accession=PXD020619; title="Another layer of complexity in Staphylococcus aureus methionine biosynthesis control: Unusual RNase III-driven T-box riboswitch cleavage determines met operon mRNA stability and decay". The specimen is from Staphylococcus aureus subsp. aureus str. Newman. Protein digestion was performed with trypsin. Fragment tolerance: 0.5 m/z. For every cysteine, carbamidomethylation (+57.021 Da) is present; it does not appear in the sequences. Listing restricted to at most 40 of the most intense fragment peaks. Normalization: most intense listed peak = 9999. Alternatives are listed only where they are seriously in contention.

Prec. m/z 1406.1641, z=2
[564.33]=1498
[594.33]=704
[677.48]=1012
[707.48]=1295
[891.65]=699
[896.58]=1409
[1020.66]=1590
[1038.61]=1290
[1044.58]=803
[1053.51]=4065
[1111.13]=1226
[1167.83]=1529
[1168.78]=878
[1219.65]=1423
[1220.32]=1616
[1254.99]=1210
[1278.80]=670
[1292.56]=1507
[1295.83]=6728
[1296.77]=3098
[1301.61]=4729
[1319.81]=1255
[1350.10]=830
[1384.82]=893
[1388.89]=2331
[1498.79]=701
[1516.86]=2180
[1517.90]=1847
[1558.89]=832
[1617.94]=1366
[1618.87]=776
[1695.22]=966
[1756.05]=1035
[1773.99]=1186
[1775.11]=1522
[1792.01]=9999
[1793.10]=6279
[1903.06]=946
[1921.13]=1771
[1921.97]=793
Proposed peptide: LPYAFDALEPHFDKETMEIHHDR - 0.99
Modifications: none | Molecular formula: C127H183N33O38S | Theoretical neutral mass: 2810.3122 Da | Error: +0.5 ppm | Explained intensity: 67% | Organism: Staphylococcus aureus | Observed mass: 2810.314 Da | Residues the ladder does not order: P2-Y3, A4-D6, A7-L8, P10-D13, T16-E18, H20-R23
Matched peaks: 564.33 y4, 677.48 y5, 1038.61 y8, 1167.83 y9, 1295.83 y10, 1792.01 y14, 896.58 y14²⁺, 1921.13 y15, 1219.65 y20²⁺, 1350.10 y22²⁺, 707.48 b6, 891.65 b8, 1020.66 b9, 1516.86 b13, 1773.99 b15, 1278.80 y10-NH3, 1903.06 y15-H2O, 1384.82 b12-NH3, 1498.79 b13-H2O, 1756.05 b15-H2O, 1168.78 y9+i, 1296.77 y10+i, 1517.90 b13+i, 1793.10 y14+i, 1921.97 y15+i